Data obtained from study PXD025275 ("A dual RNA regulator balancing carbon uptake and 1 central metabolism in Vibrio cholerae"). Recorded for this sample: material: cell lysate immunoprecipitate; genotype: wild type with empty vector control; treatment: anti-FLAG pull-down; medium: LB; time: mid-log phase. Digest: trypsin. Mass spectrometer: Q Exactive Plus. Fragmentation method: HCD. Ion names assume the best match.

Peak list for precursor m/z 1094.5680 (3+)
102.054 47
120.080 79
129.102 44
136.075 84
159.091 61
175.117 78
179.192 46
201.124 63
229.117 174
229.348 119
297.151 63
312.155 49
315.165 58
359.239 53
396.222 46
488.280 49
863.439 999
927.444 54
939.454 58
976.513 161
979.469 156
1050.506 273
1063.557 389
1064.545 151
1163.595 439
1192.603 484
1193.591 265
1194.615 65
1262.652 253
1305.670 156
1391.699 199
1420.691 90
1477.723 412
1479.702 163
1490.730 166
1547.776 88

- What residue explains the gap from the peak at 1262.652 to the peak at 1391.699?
  The residue mass of glutamate (E) is 129.043, which matches the gap of 129.047.

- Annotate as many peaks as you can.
  y1 175.117, y3 359.239, y4 488.280, y7 863.439, y8 976.513, y9 1063.557, y10 1192.603, y11 1305.670, y12 1420.691, y13 1477.723, b10 979.469, b11 1050.506, b12 1163.595, b13 1262.652, b14 1391.699, b16 1547.776, y29-H2O++ 1490.730, int DI 229.117, int VGGT 315.165, imm E 102.054, imm F 120.080

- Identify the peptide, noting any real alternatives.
  VIAGSEGHDIAIVEVGGTVGDIESLPFMEAIR
ID confidence: 99%
Competing matches: nothing close

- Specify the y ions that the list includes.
  y1, y3, y4, y7, y8, y9, y10, y11, y12 and y13.